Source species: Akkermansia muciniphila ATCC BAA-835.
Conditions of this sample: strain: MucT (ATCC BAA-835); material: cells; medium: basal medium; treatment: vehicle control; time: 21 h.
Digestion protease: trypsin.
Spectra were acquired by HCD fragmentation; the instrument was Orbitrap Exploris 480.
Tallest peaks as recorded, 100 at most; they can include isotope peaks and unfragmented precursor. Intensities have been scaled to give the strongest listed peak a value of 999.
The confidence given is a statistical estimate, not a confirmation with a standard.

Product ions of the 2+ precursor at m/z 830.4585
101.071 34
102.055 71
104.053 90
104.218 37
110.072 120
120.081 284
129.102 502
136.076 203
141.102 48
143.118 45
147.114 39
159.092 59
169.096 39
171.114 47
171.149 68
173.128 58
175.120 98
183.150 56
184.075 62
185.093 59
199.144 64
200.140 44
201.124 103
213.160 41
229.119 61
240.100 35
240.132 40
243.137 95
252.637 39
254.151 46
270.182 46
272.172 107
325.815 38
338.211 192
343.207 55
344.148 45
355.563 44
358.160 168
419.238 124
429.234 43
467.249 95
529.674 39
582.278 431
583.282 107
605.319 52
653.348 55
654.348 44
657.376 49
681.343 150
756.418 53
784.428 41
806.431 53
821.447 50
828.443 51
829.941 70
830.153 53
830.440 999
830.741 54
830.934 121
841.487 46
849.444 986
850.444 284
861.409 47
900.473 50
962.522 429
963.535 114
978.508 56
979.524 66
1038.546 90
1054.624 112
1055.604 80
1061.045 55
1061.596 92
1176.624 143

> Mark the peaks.
| m/z | ion |
|---|---|
| 175.120 | y1 |
| 272.172 | y2 |
| 419.238 | y3 |
| 605.319 | y4 |
| 849.444 | y6 |
| 962.522 | y7 |
| 1061.596 | y8 |
| 1176.624 | y9 |
| 338.211 | b3-NH3 |
| 467.249 | b4-NH3 |
| 582.278 | b5-NH3 |
| 681.343 | b6-NH3 |
| 1038.546 | b9-NH3 |
| 101.071 | a1 |
| 821.447 | precursor-H2O²⁺ |
| 213.160 | internal VL |
| 243.137 | internal LE |
| 344.148 | internal EDV |
| 358.160 | internal LED |
| 102.055 | Imm-E |
| 120.081 | Imm-F |
| 159.092 | Imm-W |
| 583.282 | b5-NH3 M+1 |
| 850.444 | y6 M+1 |

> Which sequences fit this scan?
QLLEDVLPFWFPR (confidence 90%)

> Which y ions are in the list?
y1, y2, y3, y4, y6, y7, y8 and y9.

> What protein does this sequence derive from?
N-acylglucosamine 2-epimerase (Amuc_1947, B2UNP4), residues 17 to 29.

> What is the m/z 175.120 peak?
m/z 175.120 is y1: the last residue (R), charge 1+.